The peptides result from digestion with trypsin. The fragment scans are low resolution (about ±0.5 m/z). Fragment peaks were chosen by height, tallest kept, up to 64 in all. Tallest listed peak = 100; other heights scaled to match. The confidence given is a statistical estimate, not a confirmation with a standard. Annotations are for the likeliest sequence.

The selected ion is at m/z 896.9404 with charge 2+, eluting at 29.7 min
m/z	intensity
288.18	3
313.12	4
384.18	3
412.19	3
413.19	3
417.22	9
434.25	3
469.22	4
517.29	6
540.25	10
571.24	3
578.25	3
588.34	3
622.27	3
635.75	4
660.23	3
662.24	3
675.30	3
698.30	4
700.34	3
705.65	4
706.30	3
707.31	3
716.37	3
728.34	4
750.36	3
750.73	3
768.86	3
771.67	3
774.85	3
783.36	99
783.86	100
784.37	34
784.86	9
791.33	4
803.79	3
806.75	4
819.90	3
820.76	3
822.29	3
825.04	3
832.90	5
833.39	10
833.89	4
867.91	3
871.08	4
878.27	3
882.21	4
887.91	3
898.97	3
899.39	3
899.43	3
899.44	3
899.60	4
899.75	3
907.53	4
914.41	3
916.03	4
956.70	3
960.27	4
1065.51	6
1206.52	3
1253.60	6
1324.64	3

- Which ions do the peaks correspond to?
  y2 288.18 | a5 384.18 | b5 412.19 | y3 417.22 | b6 469.22 | b7 540.25 | y6-H2O 698.30 | a9 700.34 | y6 716.37 | b9 728.34 | y15++ 783.86 | y16++ 833.39 | precursor-H2O++ 887.91 | b11 914.41 | y9 1065.51 | b13 1206.52 | y11 1253.60 | y12 1324.64

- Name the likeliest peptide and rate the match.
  {"GAVPSGASTGEYEAVELR": "firm"}

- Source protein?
  phosphopyruvate hydratase (eno29, Q9LEK6), residues 88 to 105 (not unique: other genes encoding it, 1).

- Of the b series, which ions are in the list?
  b5, b6, b7, b9, b11 and b13.